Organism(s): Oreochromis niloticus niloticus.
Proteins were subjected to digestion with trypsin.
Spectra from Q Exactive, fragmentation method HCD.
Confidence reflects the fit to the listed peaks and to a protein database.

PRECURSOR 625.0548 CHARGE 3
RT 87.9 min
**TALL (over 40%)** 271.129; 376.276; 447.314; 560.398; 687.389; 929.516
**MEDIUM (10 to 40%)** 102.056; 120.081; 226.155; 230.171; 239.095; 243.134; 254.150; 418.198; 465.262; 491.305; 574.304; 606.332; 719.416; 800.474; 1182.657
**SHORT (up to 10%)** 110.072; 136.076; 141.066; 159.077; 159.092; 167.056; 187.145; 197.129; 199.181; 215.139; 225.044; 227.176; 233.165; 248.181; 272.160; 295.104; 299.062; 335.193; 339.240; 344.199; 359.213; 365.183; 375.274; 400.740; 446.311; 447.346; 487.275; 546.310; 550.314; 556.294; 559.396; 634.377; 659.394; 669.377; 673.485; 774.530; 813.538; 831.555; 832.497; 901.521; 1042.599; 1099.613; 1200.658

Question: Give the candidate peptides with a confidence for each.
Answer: [TMT6plex]-EQSILELGTLLAK[TMT6plex]
Est. probability: 99%

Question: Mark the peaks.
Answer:
- 102.06: imm E
- 141.07: internal GT-H2O
- 159.08: internal GT
- 187.15: internal TL-CO
- 197.13: internal TL-H2O
- 199.18: internal IL-CO
- 215.14: internal TL
- 227.18: internal IL
- 230.17: cleaved tag
- 243.13: internal LE
- 254.15: internal LGT-H2O
- 272.16: internal LGT
- 359.21: b1
- 376.28: y1
- 447.31: y2
- 487.28: b2
- 546.31: a3
- 556.29: b3-H2O
- 560.40: y3
- 574.30: b3
- 659.39: a4
- 669.38: b4-H2O
- 673.49: y4
- 687.39: b4
- 774.53: y5
- 800.47: b5
- 813.54: y6-H2O
- 831.56: y6
- 901.52: a6
- 929.52: b6
- 1042.60: b7
- 1099.61: b8
- 1182.66: b9-H2O